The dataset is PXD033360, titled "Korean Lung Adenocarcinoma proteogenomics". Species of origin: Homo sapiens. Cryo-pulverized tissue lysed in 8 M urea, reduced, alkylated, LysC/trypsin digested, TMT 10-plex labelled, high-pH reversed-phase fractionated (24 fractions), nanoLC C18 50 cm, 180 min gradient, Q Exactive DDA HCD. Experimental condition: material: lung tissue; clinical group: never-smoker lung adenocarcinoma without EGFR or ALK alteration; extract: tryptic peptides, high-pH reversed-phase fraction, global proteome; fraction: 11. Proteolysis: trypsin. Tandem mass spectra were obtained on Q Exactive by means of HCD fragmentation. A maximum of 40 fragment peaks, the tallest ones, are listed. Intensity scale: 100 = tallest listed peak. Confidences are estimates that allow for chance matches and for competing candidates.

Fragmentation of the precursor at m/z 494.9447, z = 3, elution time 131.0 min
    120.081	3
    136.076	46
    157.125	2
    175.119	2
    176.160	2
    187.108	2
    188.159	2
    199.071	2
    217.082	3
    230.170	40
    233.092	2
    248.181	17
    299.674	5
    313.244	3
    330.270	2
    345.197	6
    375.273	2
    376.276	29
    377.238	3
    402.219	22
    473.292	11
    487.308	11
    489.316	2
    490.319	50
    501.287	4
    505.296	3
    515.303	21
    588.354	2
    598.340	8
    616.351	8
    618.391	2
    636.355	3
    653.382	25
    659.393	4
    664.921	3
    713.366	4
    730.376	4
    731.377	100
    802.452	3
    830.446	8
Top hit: [TMT6plex]-DGLTDVYNK[TMT6plex], 99%
Precursor mass error: -0.6 ppm
Bonds covered: 8 of 8
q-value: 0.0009
Protein match: Acetyl-CoA acetyltransferase, mitochondrial (ACAT1, P24752)
Taxon: Homo sapiens
Measured neutral mass: 1481.812 Da
Stretches of unproven order: none
Fragment annotation:
376.276 y1+ +K[TMT6plex]
490.319 y2+ +N
653.382 y3+ +Y
345.197 b1+ +[TMT6plex]-D
402.219 b2+ +G
515.303 b3+ +L
616.351 b4+ +T
731.377 b5+ +D
830.446 b6+ +V
473.292 y2-NH3+
636.355 y3-NH3+
598.340 b4-H2O+
713.366 b5-H2O+
487.308 a3+
588.354 a4+
802.452 a6+
199.071 int. TD-H2O
217.082 int. TD
136.076 imm Y
230.170 cleaved tag